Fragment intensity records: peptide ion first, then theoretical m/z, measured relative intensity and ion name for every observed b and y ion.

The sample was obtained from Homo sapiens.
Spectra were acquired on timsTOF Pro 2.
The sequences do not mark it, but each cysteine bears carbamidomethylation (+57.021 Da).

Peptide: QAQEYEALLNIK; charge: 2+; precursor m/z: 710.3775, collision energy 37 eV
260.197	45% = y2
328.162	100% = b3
374.240	29% = y3
457.204	73% = b4
487.324	75% = y4
600.408	59% = y5
620.267	62% = b5
671.445	57% = y6
749.310	47% = b6
800.488	54% = y7
820.347	60% = b7
933.431	63% = b8
963.551	79% = y8
1092.594	57% = y9
1220.652	36% = y10
1291.689	70% = y11

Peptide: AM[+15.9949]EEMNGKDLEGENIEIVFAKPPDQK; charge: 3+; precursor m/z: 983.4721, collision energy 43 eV
275.171	83% = y2
477.165	30% = b4
584.304	92% = y5
636.353	100% = y11++
712.399	76% = y6
749.917	96% = y13++
783.436	72% = y7
960.422	81% = b17++
1142.657	41% = y10
1264.518	69% = b11
1271.699	27% = y11
1321.540	22% = b12

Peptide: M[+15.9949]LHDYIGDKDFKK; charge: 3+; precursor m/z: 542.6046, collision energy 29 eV
261.127	15% = b2
333.203	85% = y5++
398.186	41% = b3
419.227	100% = y7++
513.213	30% = b4
537.303	32% = y4
557.301	63% = y9++
602.769	65% = b10++
665.398	47% = y5
676.276	44% = b5
676.303	75% = b11++
683.344	69% = y11++
739.886	77% = y12++
740.350	51% = b12++
780.425	27% = y6
789.360	46% = b6
837.446	46% = y7
846.381	10% = b7

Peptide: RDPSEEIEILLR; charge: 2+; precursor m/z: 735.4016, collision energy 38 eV
827.389	93% = b7
956.432	46% = b8
1014.583	47% = y8
1069.516	35% = b9
1182.600	63% = b10
1198.668	66% = y10
1295.684	100% = b11
1313.695	66% = y11